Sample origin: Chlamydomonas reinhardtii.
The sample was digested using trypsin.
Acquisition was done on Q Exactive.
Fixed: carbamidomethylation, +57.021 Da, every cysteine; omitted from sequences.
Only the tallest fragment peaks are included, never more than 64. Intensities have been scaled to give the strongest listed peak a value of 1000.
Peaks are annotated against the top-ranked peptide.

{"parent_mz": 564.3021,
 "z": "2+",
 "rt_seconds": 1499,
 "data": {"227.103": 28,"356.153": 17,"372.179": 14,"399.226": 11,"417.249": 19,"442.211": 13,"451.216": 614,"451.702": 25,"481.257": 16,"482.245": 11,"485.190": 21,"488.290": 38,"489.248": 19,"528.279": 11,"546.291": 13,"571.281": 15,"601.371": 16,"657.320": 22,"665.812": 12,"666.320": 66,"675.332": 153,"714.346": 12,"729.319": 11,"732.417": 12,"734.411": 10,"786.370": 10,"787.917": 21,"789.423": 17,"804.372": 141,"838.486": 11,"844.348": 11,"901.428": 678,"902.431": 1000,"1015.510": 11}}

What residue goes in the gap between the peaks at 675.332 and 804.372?
Observed difference: 129.040. Matching residue: glutamate (E). Residue mass: 129.043.

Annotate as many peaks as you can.
y(3) +LER = 417.249; y(4) +E = 546.291; y(5) +E = 675.332; y(6) +E = 804.372; y(7) +P = 901.428; y(7) 2+ = 451.216; y(4)-H2O = 528.279; y(5)-H2O = 657.320; y(6)-H2O = 786.370; y(7)-H2O 2+ = 442.211; int(PE) = 227.103; int(EEL) = 372.179; int(PEEE) = 485.190

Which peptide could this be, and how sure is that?
LIPEEELER
Certainty: 99%

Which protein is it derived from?
Malic enzyme (CHLRE_06g268750v5, A0A2K3DN65), residues 558 to 566.

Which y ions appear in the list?
y3, y4, y5, y6 and y7.

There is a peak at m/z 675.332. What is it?
m/z 675.332, ion y(5), the last 5 residues (EELER), charge 1+.